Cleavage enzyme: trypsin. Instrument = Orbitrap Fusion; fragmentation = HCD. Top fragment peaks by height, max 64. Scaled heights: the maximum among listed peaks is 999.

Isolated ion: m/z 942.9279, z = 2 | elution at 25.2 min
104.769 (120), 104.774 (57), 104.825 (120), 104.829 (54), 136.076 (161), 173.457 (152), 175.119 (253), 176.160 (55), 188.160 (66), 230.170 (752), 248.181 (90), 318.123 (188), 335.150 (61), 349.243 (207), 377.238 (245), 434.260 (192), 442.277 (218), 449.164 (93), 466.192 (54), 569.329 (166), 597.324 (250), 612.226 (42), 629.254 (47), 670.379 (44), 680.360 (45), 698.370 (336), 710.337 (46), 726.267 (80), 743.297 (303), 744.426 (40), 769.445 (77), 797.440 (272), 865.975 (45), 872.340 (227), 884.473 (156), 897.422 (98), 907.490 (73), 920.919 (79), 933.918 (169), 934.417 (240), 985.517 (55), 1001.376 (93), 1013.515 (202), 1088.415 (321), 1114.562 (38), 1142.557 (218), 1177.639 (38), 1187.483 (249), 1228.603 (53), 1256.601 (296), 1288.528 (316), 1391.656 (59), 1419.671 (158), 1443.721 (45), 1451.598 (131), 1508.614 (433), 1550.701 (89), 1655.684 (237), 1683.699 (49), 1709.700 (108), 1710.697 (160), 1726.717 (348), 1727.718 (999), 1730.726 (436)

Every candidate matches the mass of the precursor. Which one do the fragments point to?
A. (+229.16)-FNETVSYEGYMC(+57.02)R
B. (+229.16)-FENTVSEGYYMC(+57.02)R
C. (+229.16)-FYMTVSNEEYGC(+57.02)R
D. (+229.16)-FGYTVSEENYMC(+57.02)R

Answer: D
The b and y ions that match come to 10 for A, 10 for B, 5 for C and 23 for D.

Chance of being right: 99%
Assignments:
ion	m/z
immonium Y	136.076
y1+	175.119
cleaved tag	230.170
y2-NH3+	318.123
y2+	335.150
a1+	349.243
b1+	377.238
b2+	434.260
y3-NH3+	449.164
y3+	466.192
a3+	569.329
b3+	597.324
y4-NH3+	612.226
y4+	629.254
a4+	670.379
b4-H2O+	680.360
b4+	698.370
y5-NH3+	726.267
y5+	743.297
a5+	769.445
b5+	797.440
y6+	872.340
b6+	884.473
prec-H2O++	933.918
prec-NH3++	934.417
a7+	985.517
y7+	1001.376
b7+	1013.515
y8+	1088.415
a8+	1114.562
b8+	1142.557
y9+	1187.483
a9+	1228.603
b9+	1256.601
y10+	1288.528
b10+	1419.671
y11+	1451.598
y12+	1508.614
b11+	1550.701